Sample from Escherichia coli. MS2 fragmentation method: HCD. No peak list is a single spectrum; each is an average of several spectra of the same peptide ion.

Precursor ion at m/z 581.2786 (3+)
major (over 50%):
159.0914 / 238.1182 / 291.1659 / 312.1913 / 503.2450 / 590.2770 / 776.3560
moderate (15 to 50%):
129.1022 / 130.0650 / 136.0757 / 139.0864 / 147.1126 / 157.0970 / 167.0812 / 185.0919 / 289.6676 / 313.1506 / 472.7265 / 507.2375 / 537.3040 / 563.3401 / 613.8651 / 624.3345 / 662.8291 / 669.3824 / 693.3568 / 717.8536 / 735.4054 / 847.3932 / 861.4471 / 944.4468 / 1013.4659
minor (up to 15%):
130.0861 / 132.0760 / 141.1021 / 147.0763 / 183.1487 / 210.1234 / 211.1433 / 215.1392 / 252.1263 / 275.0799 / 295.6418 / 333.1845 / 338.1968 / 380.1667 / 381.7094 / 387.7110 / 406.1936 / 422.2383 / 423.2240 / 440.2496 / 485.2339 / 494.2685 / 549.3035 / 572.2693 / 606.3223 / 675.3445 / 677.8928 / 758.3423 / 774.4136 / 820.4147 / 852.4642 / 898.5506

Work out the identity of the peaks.
129.1022 is y1-H2O, 130.0861 is y1-NH3, 147.1126 is y1, 157.0970 is a2, 159.0914 is imm(W), 167.0812 is b2-H2O, 183.1487 is int PL-CO, 185.0919 is b2, 211.1433 is int PL, 252.1263 is y5 2+, 291.1659 is y3, 295.6418 is y6 2+, 313.1506 is b3, 380.1667 is y7-NH3 2+, 406.1936 is y4, 472.7265 is y9 2+, 485.2339 is y5-H2O, 503.2450 is y5, 507.2375 is y10-H2O 2+, 572.2693 is y6-H2O, 590.2770 is y6, 758.3423 is y7-H2O, 776.3560 is y7, 847.3932 is y8, 944.4468 is y9, 1013.4659 is y10-H2O

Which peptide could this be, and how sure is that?
SPQPLM(+57.02)SPAWSPDGSK
Confidence: firm
Runners-up: n/a

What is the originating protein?
Tol-Pal system protein TolB (tolB, P0A855), residues 198 to 213.

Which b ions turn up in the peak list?
b2 and b3.